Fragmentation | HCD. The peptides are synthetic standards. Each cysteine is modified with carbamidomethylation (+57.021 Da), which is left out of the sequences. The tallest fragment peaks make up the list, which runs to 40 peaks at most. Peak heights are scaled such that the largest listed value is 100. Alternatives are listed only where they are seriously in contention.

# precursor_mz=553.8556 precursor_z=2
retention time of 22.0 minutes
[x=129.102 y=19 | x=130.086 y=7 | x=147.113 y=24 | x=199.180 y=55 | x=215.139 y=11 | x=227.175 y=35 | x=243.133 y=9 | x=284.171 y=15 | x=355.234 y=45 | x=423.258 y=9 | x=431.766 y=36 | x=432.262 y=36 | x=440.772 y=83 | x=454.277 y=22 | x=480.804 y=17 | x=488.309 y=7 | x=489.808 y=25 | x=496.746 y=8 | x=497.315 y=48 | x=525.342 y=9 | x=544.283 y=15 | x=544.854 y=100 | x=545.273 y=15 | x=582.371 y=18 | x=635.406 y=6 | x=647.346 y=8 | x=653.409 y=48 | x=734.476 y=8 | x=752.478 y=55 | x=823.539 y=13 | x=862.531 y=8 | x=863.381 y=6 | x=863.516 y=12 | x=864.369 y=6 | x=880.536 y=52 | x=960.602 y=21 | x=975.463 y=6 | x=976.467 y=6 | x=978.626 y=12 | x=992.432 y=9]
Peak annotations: y1-H2O (129.102) | y1-NH3 (130.086) | y1 (147.113) | a2 (199.180) | b2 (227.175) | y2 (284.171) | b3 (355.234) | y8-NH3++ (432.262) | y8++ (440.772) | y4 (454.277) | b9++ (480.804) | y9++ (497.315) | b5 (525.342) | precursor-H2O++ (544.854) | y5 (582.371) | y6 (653.409) | y7 (752.478) | b8 (823.539) | y8-NH3 (863.516) | y8 (880.536) | b9 (960.602)
Sequence: LLQVAKGLHK [confident]
PTMs: none
Precursor error: -0.5 ppm
Explained intensity: 78%
Precursor neutral mass: 1105.697 Da